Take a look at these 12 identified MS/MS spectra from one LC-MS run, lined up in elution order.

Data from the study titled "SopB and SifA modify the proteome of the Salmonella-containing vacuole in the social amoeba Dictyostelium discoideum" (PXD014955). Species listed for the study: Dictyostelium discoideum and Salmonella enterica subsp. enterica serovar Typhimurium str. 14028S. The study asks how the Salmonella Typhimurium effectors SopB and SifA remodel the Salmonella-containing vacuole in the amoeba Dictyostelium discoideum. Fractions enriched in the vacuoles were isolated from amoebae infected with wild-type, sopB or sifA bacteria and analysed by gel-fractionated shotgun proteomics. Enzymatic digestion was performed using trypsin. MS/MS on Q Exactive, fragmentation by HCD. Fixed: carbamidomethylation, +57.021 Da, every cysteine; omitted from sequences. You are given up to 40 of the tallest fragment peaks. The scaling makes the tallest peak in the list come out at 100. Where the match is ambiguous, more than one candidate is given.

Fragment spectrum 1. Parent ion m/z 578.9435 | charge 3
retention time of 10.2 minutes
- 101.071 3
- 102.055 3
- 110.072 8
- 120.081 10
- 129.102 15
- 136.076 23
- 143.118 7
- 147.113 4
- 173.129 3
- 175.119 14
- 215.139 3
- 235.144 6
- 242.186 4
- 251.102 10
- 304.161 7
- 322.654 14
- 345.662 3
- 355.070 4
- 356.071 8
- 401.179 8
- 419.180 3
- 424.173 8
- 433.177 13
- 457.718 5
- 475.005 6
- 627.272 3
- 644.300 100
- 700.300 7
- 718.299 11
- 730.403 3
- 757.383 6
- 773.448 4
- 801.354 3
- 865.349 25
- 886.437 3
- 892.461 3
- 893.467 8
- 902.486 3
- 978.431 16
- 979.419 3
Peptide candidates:
#1 SVHGSSYM(+15.99)LLPNEER | 90%
Peak assignments: y5 (644.300) | b8 (865.349) | immonium Y (136.076) | b9 (978.431) | y5²⁺ (322.654) | y1 (175.119) | b8²⁺ (433.177) | int(SY) (251.102) | immonium H (110.072) | b8-H2O²⁺ (424.173) | b7-H2O (700.300) | y2 (304.161) | y6 (757.383) | y5-NH3 (627.272) | immonium E (102.055) | b8-CH4SO (801.354)

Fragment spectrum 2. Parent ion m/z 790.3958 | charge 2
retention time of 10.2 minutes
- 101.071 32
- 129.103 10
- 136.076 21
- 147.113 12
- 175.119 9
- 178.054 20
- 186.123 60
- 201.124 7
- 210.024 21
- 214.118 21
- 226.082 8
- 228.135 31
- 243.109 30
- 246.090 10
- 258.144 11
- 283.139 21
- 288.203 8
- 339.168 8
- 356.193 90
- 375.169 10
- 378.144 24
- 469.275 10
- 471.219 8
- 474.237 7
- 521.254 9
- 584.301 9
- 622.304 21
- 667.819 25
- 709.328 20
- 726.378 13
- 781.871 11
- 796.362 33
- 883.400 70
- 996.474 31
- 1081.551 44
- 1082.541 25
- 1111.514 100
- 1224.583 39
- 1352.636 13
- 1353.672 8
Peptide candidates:
#1 INQIDLSSSTGSTEK | 99%
Peak assignments: y11 (1111.514) | b3 (356.193) | y9 (883.400) | y12 (1224.583) | y8 (796.362) | immonium Q (101.071) | b2 (228.135) | y10 (996.474) | int(NQ) (243.109) | y13-H2O²⁺ (667.819) | y6 (622.304) | y7 (709.328) | y13 (1352.636) | y1 (147.113) | y2-H2O (258.144) | parent-NH3²⁺ (781.871) | y1-H2O (129.103) | b4 (469.275) | y5 (521.254) | b5 (584.301) | b3-NH3 (339.168) | int(NQID) (471.219) | int(LS) (201.124)

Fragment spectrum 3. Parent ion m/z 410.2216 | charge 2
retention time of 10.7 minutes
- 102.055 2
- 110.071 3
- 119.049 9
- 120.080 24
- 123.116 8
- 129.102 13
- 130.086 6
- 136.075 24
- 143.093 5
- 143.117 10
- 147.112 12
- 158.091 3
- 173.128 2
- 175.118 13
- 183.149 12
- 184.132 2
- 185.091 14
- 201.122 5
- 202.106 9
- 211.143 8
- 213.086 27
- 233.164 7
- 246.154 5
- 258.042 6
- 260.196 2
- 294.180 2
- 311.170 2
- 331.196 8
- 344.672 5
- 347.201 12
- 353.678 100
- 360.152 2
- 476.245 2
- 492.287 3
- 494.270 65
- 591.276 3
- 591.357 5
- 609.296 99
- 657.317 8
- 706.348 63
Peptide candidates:
#1 LPDFTAR | 99%
Peak assignments: y6²⁺ (353.678) | y5 (609.296) | y4 (494.270) | y6 (706.348) | int(PD) (213.086) | immonium F (120.080) | int(PD-CO) (185.091) | y1 (175.118) | a2 (183.149) | y3 (347.201) | b2 (211.143) | y6-H2O²⁺ (344.672) | y2 (246.154) | y1-NH3 (158.091) | int(PDF) (360.152)

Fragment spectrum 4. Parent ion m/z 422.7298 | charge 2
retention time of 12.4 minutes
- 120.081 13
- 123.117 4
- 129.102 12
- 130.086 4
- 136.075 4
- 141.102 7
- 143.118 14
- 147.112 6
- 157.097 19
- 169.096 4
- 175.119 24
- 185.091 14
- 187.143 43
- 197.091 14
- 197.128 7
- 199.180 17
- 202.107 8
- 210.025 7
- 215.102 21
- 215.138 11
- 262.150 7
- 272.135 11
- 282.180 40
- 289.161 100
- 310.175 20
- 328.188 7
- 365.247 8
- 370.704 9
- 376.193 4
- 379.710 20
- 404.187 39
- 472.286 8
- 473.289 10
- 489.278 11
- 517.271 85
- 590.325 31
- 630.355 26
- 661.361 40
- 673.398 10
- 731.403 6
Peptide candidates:
#1 (+42.01)-ATLIDNR | 99%
Peak assignments: y2 (289.161) | y4 (517.271) | int(TL-CO) (187.143) | y3 (404.187) | y5 (630.355) | y1 (175.119) | b2 (215.102) | b3-H2O (310.175) | b2-H2O (197.091) | int(TL) (215.138) | y2-NH3 (272.135) | int(TL-H2O) (197.128) | b3 (328.188) | y6 (731.403)

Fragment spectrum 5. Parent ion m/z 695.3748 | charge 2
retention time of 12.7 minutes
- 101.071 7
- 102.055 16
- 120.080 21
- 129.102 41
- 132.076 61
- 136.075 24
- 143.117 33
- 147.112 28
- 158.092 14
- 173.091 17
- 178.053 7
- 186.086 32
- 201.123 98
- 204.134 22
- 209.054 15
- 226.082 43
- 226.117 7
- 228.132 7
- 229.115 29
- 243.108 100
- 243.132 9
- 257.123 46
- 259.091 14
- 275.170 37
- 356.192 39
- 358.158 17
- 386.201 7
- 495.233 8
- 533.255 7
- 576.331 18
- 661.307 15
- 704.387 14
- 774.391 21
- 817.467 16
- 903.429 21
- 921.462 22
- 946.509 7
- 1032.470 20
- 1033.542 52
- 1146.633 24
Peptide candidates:
#1 NAAVINANAAVSFK | 90%
Peak assignments: b3 (257.123) | y1-H2O (129.102) | b4 (356.192) | b2 (186.086) | y1 (147.112) | y9 (921.462) | immonium F (120.080) | a2 (158.092)
Probable co-eluting peptide: DLEEELQEEQK [z=2] - b2 (229.115) | y2 (275.170) | b3 (358.158) | y4 (533.255) | y5 (661.307) | y6 (774.391)

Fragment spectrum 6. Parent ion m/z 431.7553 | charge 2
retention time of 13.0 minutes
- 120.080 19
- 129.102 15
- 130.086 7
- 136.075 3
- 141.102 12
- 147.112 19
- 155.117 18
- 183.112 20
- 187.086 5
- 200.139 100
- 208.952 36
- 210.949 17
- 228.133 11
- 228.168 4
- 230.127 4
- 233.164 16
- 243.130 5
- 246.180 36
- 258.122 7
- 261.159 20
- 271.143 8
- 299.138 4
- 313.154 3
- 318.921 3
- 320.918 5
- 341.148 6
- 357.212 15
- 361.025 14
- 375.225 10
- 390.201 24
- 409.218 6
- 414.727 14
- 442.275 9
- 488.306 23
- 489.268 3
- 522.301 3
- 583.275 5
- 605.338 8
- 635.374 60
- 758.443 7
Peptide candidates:
#1 NIFLEVK | 98%
Peak assignments: a2 (200.139) | y5 (635.374) | y2 (246.180) | int(FLE) (390.201) | y4 (488.306) | int(IF) (261.159) | y1 (147.112) | immonium F (120.080) | int(IF-CO) (233.164) | y3-H2O (357.212) | y1-H2O (129.102) | b2 (228.133) | y3 (375.225) | y1-NH3 (130.086) | y2-H2O (228.168) | int(FLEV) (489.268)

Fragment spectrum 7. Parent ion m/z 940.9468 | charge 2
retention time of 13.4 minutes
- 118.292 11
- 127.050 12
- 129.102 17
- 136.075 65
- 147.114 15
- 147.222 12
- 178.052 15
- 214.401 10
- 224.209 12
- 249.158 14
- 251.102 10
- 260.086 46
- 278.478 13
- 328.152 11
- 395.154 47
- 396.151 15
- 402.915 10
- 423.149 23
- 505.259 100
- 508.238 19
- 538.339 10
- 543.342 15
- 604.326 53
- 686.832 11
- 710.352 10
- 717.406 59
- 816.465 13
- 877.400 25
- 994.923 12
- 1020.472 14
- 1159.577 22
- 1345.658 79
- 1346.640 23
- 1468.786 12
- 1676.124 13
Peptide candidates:
#1 GSDYIGENNDVLVGTEAK | 90%
Peak assignments: y5 (505.259) | y13 (1345.658) | immonium Y (136.075) | y7 (717.406) | y6 (604.326) | a4 (395.154) | b3 (260.086) | b4 (423.149) | y11 (1159.577) | y1-H2O (129.102) | y1 (147.114) | y8 (816.465) | b2-H2O (127.050)

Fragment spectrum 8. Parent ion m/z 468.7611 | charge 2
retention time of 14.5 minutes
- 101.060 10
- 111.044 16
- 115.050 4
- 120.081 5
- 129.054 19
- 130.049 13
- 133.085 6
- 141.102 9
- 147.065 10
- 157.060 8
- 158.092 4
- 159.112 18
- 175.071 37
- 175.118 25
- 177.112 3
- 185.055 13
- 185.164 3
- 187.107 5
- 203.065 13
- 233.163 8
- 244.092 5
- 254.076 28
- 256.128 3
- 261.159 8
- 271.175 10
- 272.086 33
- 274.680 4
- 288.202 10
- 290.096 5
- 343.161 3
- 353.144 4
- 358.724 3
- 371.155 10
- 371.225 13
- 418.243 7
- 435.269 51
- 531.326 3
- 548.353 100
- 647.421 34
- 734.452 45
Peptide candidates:
#1 DSSVIFLR | 99%
Peak assignments: y4 (548.353) | y3 (435.269) | y6 (734.452) | a2 (175.071) | y5 (647.421) | b3-H2O (272.086) | y1 (175.118) | int(SV-CO) (159.112) | b2 (203.065) | b2-H2O (185.055) | y2 (288.202) | y2-NH3 (271.175) | b4-H2O (371.155) | int(IF) (261.159) | int(IF-CO) (233.163) | y3-NH3 (418.243) | int(SV) (187.107) | immonium F (120.081) | b3 (290.096) | y1-NH3 (158.092) | y4²⁺ (274.680) | y6-H2O²⁺ (358.724) | y4-NH3 (531.326)

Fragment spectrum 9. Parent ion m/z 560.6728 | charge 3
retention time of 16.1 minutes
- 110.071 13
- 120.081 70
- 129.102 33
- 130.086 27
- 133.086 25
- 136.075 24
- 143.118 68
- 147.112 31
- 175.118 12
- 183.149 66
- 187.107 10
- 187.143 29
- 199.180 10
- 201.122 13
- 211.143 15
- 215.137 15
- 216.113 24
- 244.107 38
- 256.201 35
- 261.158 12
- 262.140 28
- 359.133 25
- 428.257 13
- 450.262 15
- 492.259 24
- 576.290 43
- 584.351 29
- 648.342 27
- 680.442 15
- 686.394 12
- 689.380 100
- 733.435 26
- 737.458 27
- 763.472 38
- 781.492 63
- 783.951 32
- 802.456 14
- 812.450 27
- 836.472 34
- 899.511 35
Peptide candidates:
#1 ITVRPLTPILSNLDK | 99%
Peak assignments: y6 (689.380) | int(PL-CO) (183.149) | b7 (781.492) | y5 (576.290) | b7-H2O (763.472) | y8 (899.511) | y1-H2O (129.102) | y14²⁺ (783.951) | y1 (147.112) | a2 (187.143) | y2 (262.140) | y1-NH3 (130.086) | y13²⁺ (733.435) | y8²⁺ (450.262) | b6 (680.442) | int(PL) (211.143) | b2 (215.137) | y7 (802.456) | int(TV) (201.122)

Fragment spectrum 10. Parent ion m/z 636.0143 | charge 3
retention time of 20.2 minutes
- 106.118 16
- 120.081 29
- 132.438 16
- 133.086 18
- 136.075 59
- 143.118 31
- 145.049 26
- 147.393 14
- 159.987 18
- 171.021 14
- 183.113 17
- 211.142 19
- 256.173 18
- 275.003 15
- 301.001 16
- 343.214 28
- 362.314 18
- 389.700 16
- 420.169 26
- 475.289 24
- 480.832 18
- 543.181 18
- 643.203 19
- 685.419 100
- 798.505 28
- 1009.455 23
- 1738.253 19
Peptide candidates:
#1 DKEFFDQVVLPLVQTK | 90%
Peak assignments: y6 (685.419) | immonium F (120.081) | y6²⁺ (343.214) | y7 (798.505) | y4 (475.289) | b8 (1009.455)

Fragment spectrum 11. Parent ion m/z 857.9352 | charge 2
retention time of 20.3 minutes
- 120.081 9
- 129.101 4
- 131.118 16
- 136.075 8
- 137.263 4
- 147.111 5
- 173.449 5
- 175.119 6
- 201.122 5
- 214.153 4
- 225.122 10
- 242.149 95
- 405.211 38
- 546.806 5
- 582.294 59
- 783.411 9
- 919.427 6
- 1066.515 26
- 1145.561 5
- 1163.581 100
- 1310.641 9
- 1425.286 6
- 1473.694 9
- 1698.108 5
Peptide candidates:
#1 IQYFPPADLFANYR | 90%
Peak assignments: y10 (1163.581) | b2 (242.149) | y10²⁺ (582.294) | b3 (405.211) | y9 (1066.515) | b2-NH3 (225.122) | y11 (1310.641) | immonium F (120.081) | y12 (1473.694) | y6 (783.411) | immonium Y (136.075) | y1 (175.119) | y10-H2O (1145.561) | a2 (214.153)

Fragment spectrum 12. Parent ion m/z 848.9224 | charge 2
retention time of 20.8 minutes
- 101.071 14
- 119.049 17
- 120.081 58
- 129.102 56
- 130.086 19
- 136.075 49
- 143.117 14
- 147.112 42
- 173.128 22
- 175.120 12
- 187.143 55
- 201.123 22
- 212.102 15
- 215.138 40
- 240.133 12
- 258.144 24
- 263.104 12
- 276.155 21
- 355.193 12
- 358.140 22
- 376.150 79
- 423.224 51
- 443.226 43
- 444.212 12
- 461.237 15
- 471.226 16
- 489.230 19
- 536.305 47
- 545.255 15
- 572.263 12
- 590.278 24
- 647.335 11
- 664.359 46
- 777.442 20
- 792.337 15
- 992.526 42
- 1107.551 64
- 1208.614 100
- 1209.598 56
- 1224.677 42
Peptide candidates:
#1 (-17.03)-QYTITDSQIQLFEK | 99%
Peak assignments: y10 (1208.614) | b3 (376.150) | y9 (1107.551) | immonium F (120.081) | y1-H2O (129.102) | int(TI-CO) (187.143) | y3 (423.224) | immonium Y (136.075) | y4 (536.305) | y5 (664.359) | y1 (147.112) | y8 (992.526) | int(TI) (215.138) | b5 (590.278) | y2-H2O (258.144) | b3-H2O (358.140) | y2 (276.155) | y6 (777.442) | y1-NH3 (130.086) | b4 (489.230) | b4-H2O (471.226) | a4 (461.237) | b7 (792.337) | immonium Q (101.071) | b5-H2O (572.263) | y5-NH3 (647.335)